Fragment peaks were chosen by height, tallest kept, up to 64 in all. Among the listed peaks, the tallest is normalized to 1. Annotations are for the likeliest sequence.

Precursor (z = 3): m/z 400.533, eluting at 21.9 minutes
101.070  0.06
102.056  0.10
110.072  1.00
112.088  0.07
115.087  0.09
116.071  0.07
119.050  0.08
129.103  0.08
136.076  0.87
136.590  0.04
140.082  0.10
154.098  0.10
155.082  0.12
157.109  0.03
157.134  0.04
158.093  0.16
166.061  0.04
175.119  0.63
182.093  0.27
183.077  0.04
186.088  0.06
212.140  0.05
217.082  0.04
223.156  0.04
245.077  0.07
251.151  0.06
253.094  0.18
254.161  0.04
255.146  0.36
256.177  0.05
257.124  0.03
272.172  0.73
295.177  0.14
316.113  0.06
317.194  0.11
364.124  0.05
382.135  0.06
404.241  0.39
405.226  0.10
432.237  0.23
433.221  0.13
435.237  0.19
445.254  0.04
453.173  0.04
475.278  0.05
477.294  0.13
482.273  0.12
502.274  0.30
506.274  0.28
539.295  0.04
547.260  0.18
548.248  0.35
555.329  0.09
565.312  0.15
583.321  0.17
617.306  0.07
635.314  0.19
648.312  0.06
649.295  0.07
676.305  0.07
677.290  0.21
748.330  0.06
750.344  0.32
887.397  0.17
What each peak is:
m/z 175.119: y1 +R
m/z 272.172: y2 +P
m/z 136.590: y2(2+)
m/z 435.237: y3 +Y
m/z 506.274: y4 +A
m/z 635.314: y5 +E
m/z 750.344: y6 +D
m/z 887.397: y7 +H
m/z 157.109: y1-H2O
m/z 158.093: y1-NH3
m/z 254.161: y2-H2O
m/z 255.146: y2-NH3
m/z 617.306: y5-H2O
m/z 182.093: b2-H2O
m/z 183.077: b2-NH3
m/z 295.177: b3-H2O
m/z 432.237: b4-H2O
m/z 433.221: b4-NH3
m/z 547.260: b5-H2O
m/z 548.248: b5-NH3
m/z 676.305: b6-H2O
m/z 677.290: b6-NH3
m/z 748.330: b7-NH3
m/z 101.070: a1
m/z 217.082: internal DE-CO
m/z 223.156: internal IH-CO
m/z 245.077: internal DE
m/z 251.151: internal IH
m/z 253.094: internal HD
m/z 316.113: internal DEA
m/z 364.124: internal HDE-H2O
m/z 382.135: internal HDE
m/z 453.173: internal HDEA
m/z 102.056: E immonium
m/z 110.072: H immonium
m/z 112.088: R-NH3 immonium
m/z 136.076: Y immonium
Ranked matches:
1. QAIHDEAYPR, probability 99%
Modifications: none; Molecular formula: C52H78N16O17; Calculated mass: 1198.5731 Da; Bond coverage: 7 of 9; Precursor neutral mass: 1198.577 Da; Residues the ladder does not order: Q1-I3
Probable second peptide in the scan: VRPETIGQAAR [z=3] - b2 256.177, y3 317.194, y4 445.254, b4 482.273, y5 502.274, b5 583.321

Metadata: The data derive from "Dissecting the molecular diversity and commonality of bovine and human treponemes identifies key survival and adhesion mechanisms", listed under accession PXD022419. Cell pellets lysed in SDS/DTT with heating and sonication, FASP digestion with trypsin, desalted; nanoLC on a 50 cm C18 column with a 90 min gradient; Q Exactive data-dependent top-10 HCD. Recorded for this sample: material: cell pellet. The digesting enzyme was trypsin. Recorded on Q Exactive.